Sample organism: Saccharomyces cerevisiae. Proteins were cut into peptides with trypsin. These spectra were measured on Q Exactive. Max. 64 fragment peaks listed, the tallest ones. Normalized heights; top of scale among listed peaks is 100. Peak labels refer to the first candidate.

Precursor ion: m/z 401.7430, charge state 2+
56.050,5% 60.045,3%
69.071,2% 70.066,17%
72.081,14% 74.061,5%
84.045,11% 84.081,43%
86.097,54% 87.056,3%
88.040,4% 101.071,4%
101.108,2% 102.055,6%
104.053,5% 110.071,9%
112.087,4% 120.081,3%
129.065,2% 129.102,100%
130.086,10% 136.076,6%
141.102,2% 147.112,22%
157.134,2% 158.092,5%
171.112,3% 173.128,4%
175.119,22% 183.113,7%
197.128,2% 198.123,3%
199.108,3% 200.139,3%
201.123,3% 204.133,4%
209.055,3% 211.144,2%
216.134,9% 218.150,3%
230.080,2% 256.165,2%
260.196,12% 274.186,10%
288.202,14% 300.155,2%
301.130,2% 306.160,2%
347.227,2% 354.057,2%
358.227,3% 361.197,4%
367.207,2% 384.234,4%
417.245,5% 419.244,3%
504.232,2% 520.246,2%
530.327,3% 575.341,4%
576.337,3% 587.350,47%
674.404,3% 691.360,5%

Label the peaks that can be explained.
- a1, 60.05
- immonium E-18, 84.05
- immonium K-17, 84.08
- immonium L/I, 86.10
- immonium K, 101.11
- immonium E, 102.06
- immonium R-17, 112.09
- y1-17, 158.09
- y1, 175.12
- b2-18, 198.12
- b2-17, 199.11
- b2, 216.13
- y2, 288.20
- internal GIE, 300.16
- y6^2, 358.23
- y3, 417.25
- y4, 530.33
- y5, 587.35

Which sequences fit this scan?
SKGIEIR
Estimated confidence: confident, 99%

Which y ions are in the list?
y1, y2, y3, y4, y5 and y6.